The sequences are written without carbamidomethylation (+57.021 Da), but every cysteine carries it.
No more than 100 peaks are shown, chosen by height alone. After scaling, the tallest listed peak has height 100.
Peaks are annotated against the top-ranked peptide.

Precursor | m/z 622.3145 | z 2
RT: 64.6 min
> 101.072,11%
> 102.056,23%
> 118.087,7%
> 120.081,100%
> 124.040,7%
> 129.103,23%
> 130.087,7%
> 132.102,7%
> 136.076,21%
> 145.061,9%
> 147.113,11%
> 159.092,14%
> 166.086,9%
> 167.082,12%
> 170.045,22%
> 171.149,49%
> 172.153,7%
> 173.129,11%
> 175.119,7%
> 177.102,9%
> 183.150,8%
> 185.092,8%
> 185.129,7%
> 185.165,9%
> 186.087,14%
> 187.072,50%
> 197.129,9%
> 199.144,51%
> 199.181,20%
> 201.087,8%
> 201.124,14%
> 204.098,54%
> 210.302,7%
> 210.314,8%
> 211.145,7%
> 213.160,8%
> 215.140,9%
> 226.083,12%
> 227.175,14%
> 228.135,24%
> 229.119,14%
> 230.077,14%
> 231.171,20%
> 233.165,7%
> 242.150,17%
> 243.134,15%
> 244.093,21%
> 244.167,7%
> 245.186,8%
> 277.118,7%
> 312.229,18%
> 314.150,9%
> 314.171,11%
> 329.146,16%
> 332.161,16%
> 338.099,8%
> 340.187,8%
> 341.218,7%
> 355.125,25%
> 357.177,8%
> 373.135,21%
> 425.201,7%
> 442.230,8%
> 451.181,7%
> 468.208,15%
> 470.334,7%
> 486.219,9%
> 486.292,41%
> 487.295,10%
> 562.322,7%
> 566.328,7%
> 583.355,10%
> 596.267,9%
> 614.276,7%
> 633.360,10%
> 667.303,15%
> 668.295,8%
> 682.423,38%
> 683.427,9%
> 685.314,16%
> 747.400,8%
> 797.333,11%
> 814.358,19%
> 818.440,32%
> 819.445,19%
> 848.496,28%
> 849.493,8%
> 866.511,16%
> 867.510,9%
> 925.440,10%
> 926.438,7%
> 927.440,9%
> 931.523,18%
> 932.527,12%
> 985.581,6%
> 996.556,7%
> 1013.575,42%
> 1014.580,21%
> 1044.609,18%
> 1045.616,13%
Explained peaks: y2 (204.098), b2 (244.093), b3 (373.135), b4 (486.219), b5 (614.276), b6 (685.314), b7 (814.358), b8 (927.440), y2-H2O (186.087), y2-NH3 (187.072), b2-H2O (226.083), b3-H2O (355.125), b4-H2O (468.208), b5-H2O (596.267), b6-H2O (667.303), b6-NH3 (668.295), b7-NH3 (797.333), a1 (102.056), int. AEL (314.171), int. QAE (329.146), int. LLN (341.218), int. NEL (357.177), int. ELQA (442.230), imm(Q) (101.072)
Best candidate: ENELQAELLNA [0.99]
Elemental formula: C52H86N14O21 | Monoisotopic mass: 1242.6092 Da | Precursor error: +4.2 ppm | Matched intensity: 26% | Bond coverage: 8 of 10 | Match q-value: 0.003 | Protein match: Major antigen-like (LOC116302485, A0A6P8ILG1) | Measured neutral mass: 1242.614 Da | Cleavage: one end was not made by the enzyme | Order not fixed by the main ion series: E1-N2, N10-A11

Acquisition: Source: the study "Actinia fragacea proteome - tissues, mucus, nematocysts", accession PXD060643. The sample derives from Actinia fragacea. Sample details: extract: SDT buffer protein extract, trypsin digest. Digestion protease: trypsin. Fragmentation by HCD; spectra measured on Q Exactive HF.